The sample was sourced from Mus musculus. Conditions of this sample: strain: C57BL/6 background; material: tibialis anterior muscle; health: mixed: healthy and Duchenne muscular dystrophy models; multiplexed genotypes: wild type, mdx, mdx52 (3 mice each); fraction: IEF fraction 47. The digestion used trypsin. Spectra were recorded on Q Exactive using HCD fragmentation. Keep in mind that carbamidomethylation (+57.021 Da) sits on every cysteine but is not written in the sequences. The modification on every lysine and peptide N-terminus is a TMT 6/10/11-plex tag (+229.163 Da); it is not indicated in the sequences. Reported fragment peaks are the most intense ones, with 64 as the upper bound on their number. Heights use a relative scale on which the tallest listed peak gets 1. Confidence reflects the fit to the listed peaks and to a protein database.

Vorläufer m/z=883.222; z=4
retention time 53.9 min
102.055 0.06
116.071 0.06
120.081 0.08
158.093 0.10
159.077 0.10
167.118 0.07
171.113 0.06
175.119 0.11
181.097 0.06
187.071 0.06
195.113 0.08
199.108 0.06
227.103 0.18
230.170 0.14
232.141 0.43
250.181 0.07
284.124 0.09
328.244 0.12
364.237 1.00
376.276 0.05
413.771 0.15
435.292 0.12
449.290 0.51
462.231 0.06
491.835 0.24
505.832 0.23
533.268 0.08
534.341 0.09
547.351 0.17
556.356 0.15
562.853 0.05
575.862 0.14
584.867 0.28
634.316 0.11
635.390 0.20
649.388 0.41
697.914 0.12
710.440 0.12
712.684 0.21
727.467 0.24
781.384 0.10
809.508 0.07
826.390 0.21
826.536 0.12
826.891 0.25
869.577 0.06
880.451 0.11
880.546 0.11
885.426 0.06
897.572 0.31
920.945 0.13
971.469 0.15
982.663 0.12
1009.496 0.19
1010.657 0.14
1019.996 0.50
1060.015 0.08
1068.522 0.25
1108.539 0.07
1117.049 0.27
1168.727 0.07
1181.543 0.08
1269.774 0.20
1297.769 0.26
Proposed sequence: LRLDVAITGEPPPTATW(+31.99)LRGDEVFTATEGR
Probability correct: 0.85
Alternatives: none close
Molecular formula: C153[13C]4H250N41[15N]O50 | Backbone bonds with an ion: 23 of 29 | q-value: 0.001 | Measured neutral mass: 3528.859 Da
Peak labels:
102.055 0.06 <immonium E>
116.071 0.06 <unassigned>
120.081 0.08 <immonium F>
158.093 0.10 <y1-NH3>
159.077 0.10 <internal TG>
167.118 0.07 <internal PP-CO>
171.113 0.06 <internal VA>
175.119 0.11 <y1>
181.097 0.06 <y3(2+)>
187.071 0.06 <internal GE>
195.113 0.08 <internal PP>
199.108 0.06 <internal PT>
227.103 0.18 <internal EP>
230.170 0.14 <whole tag>
232.141 0.43 <y2>
250.181 0.07 <b2(2+)>
284.124 0.09 <internal GEP>
328.244 0.12 <unassigned>
364.237 1.00 <b4(2+)>
376.276 0.05 <unassigned>
413.771 0.15 <b5(2+)>
435.292 0.12 <unassigned>
449.290 0.51 <b6(2+)>
462.231 0.06 <y4>
491.835 0.24 <unassigned>
505.832 0.23 <b7(2+)>
533.268 0.08 <y5>
534.341 0.09 <unassigned>
547.351 0.17 <b8-H2O(2+)>
556.356 0.15 <b8(2+)>
562.853 0.05 <unassigned>
575.862 0.14 <b9-H2O(2+)>
584.867 0.28 <b9(2+)>
634.316 0.11 <y6>
635.390 0.20 <unassigned>
649.388 0.41 <b10(2+)>
697.914 0.12 <b11(2+)>
710.440 0.12 <b4-NH3>
712.684 0.21 <y19(3+)>
727.467 0.24 <b4>
781.384 0.10 <y7>
809.508 0.07 <b5-NH3>
826.390 0.21 <y14-NH3(2+)>
826.536 0.12 <b5>
826.891 0.25 <y14-NH3(2+) iso1>
869.577 0.06 <a6>
880.451 0.11 <y8>
880.546 0.11 <b6-NH3>
885.426 0.06 <y15(2+)>
897.572 0.31 <b6>
920.945 0.13 <y16(2+)>
971.469 0.15 <y17(2+)>
982.663 0.12 <a7>
1009.496 0.19 <y9>
1010.657 0.14 <b7>
1019.996 0.50 <y18(2+)>
1060.015 0.08 <y19-NH3(2+)>
1068.522 0.25 <y19(2+)>
1108.539 0.07 <y20-NH3(2+)>
1117.049 0.27 <y20(2+)>
1168.727 0.07 <b9>
1181.543 0.08 <y11>
1269.774 0.20 <a10>
1297.769 0.26 <b10>